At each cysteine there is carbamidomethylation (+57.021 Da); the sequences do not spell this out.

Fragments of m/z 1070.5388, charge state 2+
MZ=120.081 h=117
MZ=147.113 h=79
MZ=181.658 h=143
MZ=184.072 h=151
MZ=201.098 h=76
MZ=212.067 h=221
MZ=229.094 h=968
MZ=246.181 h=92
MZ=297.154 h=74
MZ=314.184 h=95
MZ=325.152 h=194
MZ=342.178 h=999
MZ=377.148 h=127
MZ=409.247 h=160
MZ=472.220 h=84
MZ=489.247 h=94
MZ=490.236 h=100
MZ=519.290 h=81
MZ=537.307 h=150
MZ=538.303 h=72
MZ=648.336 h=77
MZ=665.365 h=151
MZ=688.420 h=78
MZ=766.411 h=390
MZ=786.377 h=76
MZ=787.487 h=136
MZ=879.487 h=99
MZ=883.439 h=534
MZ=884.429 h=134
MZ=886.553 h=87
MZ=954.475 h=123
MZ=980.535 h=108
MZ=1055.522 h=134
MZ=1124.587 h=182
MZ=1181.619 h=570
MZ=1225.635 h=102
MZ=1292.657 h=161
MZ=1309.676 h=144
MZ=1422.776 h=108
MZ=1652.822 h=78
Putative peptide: NNLFGGDLQGGSTITQQYVK, 99%
Modified residues: none | Monoisotopic mass: 2139.0596 Da | Precursor mass error: +1.6 ppm | From protein: Penicillin-binding protein 1A (ponA1, P71707) | Location: 234-253 | Species: Mycobacterium tuberculosis | Observed mass: 2139.063 Da
Annotated peaks: 147.113 is y1; 246.181 is y2; 409.247 is y3; 537.307 is y4; 665.365 is y5; 766.411 is y6; 879.487 is y7; 980.535 is y8; 1124.587 is y10; 1181.619 is y11; 1309.676 is y12; 1422.776 is y13; 229.094 is b2; 342.178 is b3; 489.247 is b4; 519.290 is y4-H2O; 648.336 is y5-NH3; 1292.657 is y12-NH3; 212.067 is b2-NH3; 325.152 is b3-NH3; 472.220 is b4-NH3; 201.098 is a2; 314.184 is a3; 377.148 is internal-FGGD; 120.081 is immonium F

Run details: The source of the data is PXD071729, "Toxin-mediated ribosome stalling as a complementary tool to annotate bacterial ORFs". organism=Mycobacterium tuberculosis H37Rv. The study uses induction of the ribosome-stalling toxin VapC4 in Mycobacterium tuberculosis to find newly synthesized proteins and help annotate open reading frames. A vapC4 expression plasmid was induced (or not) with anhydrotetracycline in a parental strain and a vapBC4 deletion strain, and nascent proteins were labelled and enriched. Enzyme: trypsin. What were the spectra measured on? Orbitrap Eclipse.